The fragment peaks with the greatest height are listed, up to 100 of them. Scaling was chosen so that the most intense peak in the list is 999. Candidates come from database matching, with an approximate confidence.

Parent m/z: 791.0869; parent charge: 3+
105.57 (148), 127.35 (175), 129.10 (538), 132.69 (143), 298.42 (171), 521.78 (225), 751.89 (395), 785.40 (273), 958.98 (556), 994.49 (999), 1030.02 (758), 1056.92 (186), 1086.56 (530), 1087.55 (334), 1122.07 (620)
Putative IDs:
- KALAAGIEDVVFDRGGYIYTGR (confidence 90%)
Molecular formula: C107H167N29O32
Monoisotopic mass: 2370.2332 Da
Explained intensity: 67%
Cleavages seen: 7 of 21
Source protein: Large ribosomal subunit protein uL18 (rplR, A0A4P9C8C1)
Protein's organism: Eubacterium maltosivorans
Observed mass: 2370.239 Da
Assigned peaks:
y9++ 521.78
y13++ 751.89
y17++ 958.98
y18++ 994.49
y19++ 1030.02
y20++ 1086.56
y21++ 1122.07

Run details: Organism: Eubacterium maltosivorans. The sample: material: cells; medium: basal medium with 2.5 g/L peptone and 2.5 g/L yeast extract; treatment: carnitine; dose: 20 mM; time: late exponential phase. Peptides were produced with trypsin as the protease. Measured on Orbitrap Exploris 480 (HCD).